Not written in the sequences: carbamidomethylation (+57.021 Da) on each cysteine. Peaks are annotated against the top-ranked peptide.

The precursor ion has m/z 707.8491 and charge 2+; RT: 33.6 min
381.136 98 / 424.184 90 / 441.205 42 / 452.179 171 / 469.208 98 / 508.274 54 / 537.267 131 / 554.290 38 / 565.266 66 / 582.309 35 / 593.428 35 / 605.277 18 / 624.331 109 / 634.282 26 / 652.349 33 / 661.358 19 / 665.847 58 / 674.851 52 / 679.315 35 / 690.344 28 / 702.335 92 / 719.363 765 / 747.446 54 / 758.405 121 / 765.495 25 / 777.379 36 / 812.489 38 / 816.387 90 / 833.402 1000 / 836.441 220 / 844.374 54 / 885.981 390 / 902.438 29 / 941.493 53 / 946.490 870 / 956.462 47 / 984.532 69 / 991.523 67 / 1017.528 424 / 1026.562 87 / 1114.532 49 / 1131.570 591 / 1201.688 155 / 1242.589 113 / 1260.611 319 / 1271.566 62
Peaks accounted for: y5+ = 719.363, y6+ +N = 833.402, y7+ +I = 946.490, y8+ +A = 1017.528, y9+ +N = 1131.570, y10+ +E = 1260.611, b5+ = 469.208, y4-NH3+ = 605.277, y5-NH3+ = 702.335, b4-NH3+ = 381.136, b5-NH3+ = 452.179, b6-NH3+ = 565.266
Match: GPENAINPNWFR
Match confidence: 99%
Precursor error: +3.3 ppm; Intensity explained: 64%; Bond coverage: 6 of 11; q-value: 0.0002; Observed mass: 1413.684 Da

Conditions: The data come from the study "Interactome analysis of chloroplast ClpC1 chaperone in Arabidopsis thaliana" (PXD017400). Species of origin: Arabidopsis thaliana. Conditions of this sample: material: rosette leaf, StrepTactin affinity eluate. Digestion protease: trypsin. The spectra were recorded on Q Exactive.